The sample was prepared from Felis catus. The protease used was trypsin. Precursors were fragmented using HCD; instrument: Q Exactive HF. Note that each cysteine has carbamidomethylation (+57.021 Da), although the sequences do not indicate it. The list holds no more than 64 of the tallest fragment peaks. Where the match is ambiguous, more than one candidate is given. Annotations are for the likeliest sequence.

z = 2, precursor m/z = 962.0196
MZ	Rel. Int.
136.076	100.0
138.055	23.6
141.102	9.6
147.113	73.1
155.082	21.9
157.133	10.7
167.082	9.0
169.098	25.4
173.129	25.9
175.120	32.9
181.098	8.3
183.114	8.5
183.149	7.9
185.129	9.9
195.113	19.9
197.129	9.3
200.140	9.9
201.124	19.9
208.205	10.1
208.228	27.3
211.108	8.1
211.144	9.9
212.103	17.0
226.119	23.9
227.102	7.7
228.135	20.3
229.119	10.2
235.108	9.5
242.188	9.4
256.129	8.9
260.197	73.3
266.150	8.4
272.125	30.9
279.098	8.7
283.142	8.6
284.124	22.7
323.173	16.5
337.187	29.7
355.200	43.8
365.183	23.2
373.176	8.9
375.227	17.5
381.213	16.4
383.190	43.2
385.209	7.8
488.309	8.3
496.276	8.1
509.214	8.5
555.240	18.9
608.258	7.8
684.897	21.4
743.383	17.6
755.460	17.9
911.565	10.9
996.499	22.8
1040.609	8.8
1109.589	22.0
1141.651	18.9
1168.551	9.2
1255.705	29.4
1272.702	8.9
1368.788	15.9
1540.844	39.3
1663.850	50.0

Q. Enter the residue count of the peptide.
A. Length: 18 residues.

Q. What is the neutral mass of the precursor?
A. By the relation M = (m/z − 1.00728) × 2, M is 1922.025 Da.

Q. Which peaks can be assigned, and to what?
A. y1 +K = 147.113, y2 +L = 260.197, y3 +D = 375.227, y4 +L = 488.309, y7 +PGL = 755.460, y8 +R = 911.565, y9 +E = 1040.609, y10 +T = 1141.651, y11 +N = 1255.705, y12 +I = 1368.788, y12^2+ = 684.897, y14 +GD = 1540.844, b3 +(-17.03)-QAT = 284.124, b4 +V = 383.190, b6 +GD = 555.240, b11 = 1168.551, b16 = 1663.850, y2-H2O = 242.188, b4-H2O = 365.183, a2 = 155.082, a3 = 256.129, a4 = 355.200, int. TV-CO = 173.129, int. TV-H2O = 183.114, int. IN-CO = 200.140, int. TV = 201.124, int. IN = 228.135, int. DI = 229.119, int. VGD = 272.125, int. VGDI = 385.209, int. PGLLD = 496.276

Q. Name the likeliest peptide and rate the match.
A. (-17.03)-QATVGDINTERPGLLDLK, probability 99%

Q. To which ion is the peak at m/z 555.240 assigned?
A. The signal at m/z 555.240 corresponds to b6, namely the first 6 residues (QATVGD), charge 1+.